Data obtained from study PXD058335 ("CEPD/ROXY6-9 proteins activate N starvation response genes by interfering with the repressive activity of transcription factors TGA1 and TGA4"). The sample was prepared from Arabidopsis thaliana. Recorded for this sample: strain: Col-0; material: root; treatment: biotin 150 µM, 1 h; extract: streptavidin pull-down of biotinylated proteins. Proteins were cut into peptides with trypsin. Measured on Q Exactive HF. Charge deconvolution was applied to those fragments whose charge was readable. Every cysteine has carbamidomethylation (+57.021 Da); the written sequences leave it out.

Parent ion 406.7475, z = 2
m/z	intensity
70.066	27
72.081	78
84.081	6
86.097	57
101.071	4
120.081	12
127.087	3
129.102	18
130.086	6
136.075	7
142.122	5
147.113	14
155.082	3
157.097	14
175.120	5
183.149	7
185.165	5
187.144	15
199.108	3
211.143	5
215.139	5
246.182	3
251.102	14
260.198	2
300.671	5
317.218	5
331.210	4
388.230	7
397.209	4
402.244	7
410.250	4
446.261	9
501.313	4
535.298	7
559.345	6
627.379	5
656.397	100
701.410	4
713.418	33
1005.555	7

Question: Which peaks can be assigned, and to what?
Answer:
- y1+ +K, 147.113
- y2+ +L, 260.198
- y3+ +G, 317.218
- y4+ +E, 446.261
- y5+ +L, 559.345
- y6+ +P, 656.397
- y7+ +G, 713.418
- b2+ +VG, 157.097
- y1-NH3+, 130.086
- a2+, 129.102
- int. GP-CO, 127.087
- int. GP, 155.082
- int. PL-CO, 183.149
- int. PL, 211.143
- int. GPLE, 397.209
- Imm-P, 70.066
- Imm-V, 72.081
- Imm-K-NH3, 84.081
- Imm-L/I, 86.097

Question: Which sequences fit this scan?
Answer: VGPLEGLK, almost certain, 99%

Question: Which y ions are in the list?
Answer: y1, y2, y3, y4, y5, y6 and y7.